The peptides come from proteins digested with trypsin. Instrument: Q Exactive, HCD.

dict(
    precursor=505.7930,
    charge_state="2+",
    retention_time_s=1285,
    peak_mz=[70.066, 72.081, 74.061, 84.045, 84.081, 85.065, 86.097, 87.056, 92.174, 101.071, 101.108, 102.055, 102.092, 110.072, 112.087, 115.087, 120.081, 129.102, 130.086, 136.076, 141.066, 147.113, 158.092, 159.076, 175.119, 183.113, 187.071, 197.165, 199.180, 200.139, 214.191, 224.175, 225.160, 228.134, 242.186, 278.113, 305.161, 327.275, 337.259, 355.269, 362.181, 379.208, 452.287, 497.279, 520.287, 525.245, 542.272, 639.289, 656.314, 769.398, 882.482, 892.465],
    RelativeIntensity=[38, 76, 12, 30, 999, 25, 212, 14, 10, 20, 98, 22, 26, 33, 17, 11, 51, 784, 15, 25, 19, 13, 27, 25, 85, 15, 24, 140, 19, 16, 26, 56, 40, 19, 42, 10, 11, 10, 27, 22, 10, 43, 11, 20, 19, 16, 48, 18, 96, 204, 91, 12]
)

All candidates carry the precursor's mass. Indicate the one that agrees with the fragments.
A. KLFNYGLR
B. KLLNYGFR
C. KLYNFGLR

B: KLLNYGFR.

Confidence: 99%
Annotation:
84.081  immonium K-NH3
86.097  immonium L/I
87.056  immonium N
101.108  a1
112.087  immonium R-NH3
120.081  immonium F
136.076  immonium Y
158.092  y1-NH3
175.119  y1
214.191  a2
224.175  b2-H2O
225.160  b2-NH3
242.186  b2
305.161  y2-NH3
327.275  a3
337.259  b3-H2O
355.269  b3
362.181  y3-NH3
379.208  y3
452.287  b4-NH3
497.279  p-NH3 2+
525.245  y4-NH3
542.272  y4
639.289  y5-NH3
656.314  y5
769.398  y6
882.482  y7